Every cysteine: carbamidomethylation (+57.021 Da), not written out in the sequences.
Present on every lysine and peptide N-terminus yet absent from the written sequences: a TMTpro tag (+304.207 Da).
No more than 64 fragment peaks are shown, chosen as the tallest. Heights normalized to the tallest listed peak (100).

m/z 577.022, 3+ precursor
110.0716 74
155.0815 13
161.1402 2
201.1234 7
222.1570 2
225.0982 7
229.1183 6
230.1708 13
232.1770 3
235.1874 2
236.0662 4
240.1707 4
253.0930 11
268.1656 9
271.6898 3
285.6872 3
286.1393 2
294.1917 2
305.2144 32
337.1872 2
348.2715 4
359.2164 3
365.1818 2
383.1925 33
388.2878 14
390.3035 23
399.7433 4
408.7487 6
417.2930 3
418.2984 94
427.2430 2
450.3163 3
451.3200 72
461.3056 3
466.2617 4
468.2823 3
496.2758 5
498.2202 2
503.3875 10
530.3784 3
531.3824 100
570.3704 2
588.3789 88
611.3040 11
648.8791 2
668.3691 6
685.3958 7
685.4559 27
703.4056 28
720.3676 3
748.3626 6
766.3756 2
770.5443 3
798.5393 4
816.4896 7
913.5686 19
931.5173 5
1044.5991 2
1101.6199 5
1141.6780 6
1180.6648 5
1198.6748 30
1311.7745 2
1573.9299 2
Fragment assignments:
451.3200 y1 +K
588.3789 y2 +H
703.4056 y3 +N[Deamidated]
816.4896 y4 +L
408.7487 y4 2+
931.5173 y5 +D
466.2617 y5 2+
1044.5991 y6 +L
1101.6199 y7 +G
1198.6748 y8 +P
418.2984 b1 +L
531.3824 b2 +L
685.4559 b4 +PG
798.5393 b5 +L
913.5686 b6 +D
1141.6780 b8 +LN[Deamidated]
570.3704 y2-H2O
685.3958 y3-H2O
1180.6648 y8-H2O
390.3035 a1
503.3875 a2
770.5443 a5
155.0815 PG internal
201.1234 LD-CO internal
225.0982 N[Deamidated]H-CO internal
229.1183 LD internal
253.0930 N[Deamidated]H internal
268.1656 LPG internal
286.1393 GLD internal
383.1925 PGLD internal
496.2758 PGLDL internal
611.3040 PGLDLN[Deamidated] internal
110.0716 Imm-H
305.2144 tag ion
Best candidate: LLPGLDLN[Deamidated]HK, near certain
Intensity explained: 87%
Backbone bonds with an ion: 9 of 9
From protein: Neprilysin (MME, P08473)
Position in protein: 674-683
Protein's organism: Homo sapiens
Precursor neutral mass: 1728.044 Da
Order taken from the database: none

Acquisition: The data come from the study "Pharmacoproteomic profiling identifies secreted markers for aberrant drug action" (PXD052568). The sample comes from Homo sapiens. The sample: strain: HepaRG. For digestion, trypsin was used.